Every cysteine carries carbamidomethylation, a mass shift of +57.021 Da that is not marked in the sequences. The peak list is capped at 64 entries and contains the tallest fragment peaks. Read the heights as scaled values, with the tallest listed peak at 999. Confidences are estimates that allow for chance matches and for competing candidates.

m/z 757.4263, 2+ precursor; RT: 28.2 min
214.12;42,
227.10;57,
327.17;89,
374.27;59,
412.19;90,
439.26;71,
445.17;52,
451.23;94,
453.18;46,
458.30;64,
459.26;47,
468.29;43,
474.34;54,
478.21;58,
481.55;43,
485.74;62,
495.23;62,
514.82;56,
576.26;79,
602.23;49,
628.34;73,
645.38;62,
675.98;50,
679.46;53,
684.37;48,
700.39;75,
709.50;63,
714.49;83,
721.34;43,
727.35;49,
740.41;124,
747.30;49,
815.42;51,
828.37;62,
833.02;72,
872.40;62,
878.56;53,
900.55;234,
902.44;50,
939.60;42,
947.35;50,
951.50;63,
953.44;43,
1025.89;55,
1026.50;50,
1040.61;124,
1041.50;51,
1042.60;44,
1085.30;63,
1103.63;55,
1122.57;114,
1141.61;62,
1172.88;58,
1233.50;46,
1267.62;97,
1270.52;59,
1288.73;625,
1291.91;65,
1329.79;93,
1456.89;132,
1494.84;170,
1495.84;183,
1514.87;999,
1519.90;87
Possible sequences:
1. PQTFYYAVAVVKK (prob. 99%)
Modified residues: none; Share of listed intensity explained: 22%; Cleavages seen: 7 of 12; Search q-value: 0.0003; Taxon: Homo sapiens
Annotation: y3 +VKK (374.27); y7 (714.49); y9 +YY (1040.61); y11 +TF (1288.73); b3 +PQT (327.17); b9 (1041.50); b12++ +VVK (684.37); y12-NH3++ (700.39); b8-NH3 (953.44); b10-H2O (1122.57)

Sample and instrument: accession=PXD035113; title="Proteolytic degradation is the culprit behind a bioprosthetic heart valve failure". The sample analysed here came from Homo sapiens. The proteins were cleaved with trypsin. The mass spectrometer used for acquisition was maXis.